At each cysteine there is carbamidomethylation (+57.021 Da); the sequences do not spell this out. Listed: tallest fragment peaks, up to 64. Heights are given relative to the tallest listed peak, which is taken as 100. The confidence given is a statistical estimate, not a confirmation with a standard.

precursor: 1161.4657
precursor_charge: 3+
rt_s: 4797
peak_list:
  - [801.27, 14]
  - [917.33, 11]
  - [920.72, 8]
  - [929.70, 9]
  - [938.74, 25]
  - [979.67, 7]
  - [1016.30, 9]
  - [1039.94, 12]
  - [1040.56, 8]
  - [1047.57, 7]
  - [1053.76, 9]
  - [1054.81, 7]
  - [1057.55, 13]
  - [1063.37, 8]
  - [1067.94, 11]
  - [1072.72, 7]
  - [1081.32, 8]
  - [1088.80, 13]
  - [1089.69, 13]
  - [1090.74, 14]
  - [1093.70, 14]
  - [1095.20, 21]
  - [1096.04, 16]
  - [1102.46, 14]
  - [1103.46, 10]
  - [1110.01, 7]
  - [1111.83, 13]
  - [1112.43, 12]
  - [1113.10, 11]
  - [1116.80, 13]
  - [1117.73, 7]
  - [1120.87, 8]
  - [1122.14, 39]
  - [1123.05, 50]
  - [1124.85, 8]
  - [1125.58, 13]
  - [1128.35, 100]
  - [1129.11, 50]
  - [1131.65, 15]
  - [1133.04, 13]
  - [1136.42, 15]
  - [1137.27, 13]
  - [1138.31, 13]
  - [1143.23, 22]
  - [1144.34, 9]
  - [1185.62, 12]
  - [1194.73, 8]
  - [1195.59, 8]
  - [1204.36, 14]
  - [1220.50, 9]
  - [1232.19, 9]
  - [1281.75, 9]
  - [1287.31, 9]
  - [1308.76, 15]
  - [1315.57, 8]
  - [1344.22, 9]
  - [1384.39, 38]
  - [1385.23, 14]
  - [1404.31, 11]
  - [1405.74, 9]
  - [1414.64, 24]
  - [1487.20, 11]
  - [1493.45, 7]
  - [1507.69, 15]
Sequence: QAGLVGEPDPEGSS(+79.97)PGTSESWNYDSNCVFCR
Est. probability: 70%
Lower-ranked matches: QAGLVGEPDPEGS(+79.97)SPGTSESWNYDSNCVFCR (prob. 15%)
Source protein: Adenosine 5'-monophosphoramidase HINT3 (Hint3, Q9CPS6) | Precursor neutral mass: 3481.375 Da
Peak assignments, taking the likeliest candidate: [(1123.05, "b(22)-H2O^2+ or y(18)^2+"), (1414.64, "y(24)^2+"), (1308.76, "y(22)^2+"), (1507.69, "y(26)^2+"), (1093.70, "b(11)"), (1057.55, "y(8)"), (1039.94, "y(17)^2+"), (1220.50, "y(9)")]

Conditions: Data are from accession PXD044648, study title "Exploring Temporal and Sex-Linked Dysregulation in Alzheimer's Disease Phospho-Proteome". The sample originates from Mus musculus. Conditions of this sample: material: hippocampus; time: 9 months of age; extract: TiO2-enriched phosphopeptides. Proteins were cut into peptides with trypsin. Note that the data were acquired on LTQ Orbitrap Elite with CID fragmentation. Fragment masses are of low resolution, good to about 0.5 m/z.